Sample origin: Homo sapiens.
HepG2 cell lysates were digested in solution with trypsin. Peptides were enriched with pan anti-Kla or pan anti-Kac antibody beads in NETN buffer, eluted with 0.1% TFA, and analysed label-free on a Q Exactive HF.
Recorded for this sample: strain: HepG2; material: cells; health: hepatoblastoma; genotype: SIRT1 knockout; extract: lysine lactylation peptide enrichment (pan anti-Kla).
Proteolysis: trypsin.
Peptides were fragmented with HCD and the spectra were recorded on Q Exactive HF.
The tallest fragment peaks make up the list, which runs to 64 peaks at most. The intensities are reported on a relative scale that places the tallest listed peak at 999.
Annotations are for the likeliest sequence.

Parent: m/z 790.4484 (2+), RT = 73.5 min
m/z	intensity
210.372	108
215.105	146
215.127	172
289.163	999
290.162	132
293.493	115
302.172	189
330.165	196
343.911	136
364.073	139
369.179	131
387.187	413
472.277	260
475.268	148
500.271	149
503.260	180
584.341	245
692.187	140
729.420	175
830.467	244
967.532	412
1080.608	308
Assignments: 289.163: y2 | 503.260: y4 | 729.420: y6 | 830.467: y7 | 967.532: y8 | 1080.608: y9 | 330.165: b2 | 387.187: b3 | 500.271: b4 | 475.268: y8-H2O^2 | 369.179: b3-H2O | 302.172: a2 | 472.277: a4
Peptide: K[+72.0211]EGIIHTLIVDNR (90%)
Formula: C69H118N20O22 | Backbone bonds with an ion: 8 of 12 | Protein match: Fas apoptotic inhibitory molecule 1 (FAIM, Q9NVQ4) | Precursor neutral mass: 1578.882 Da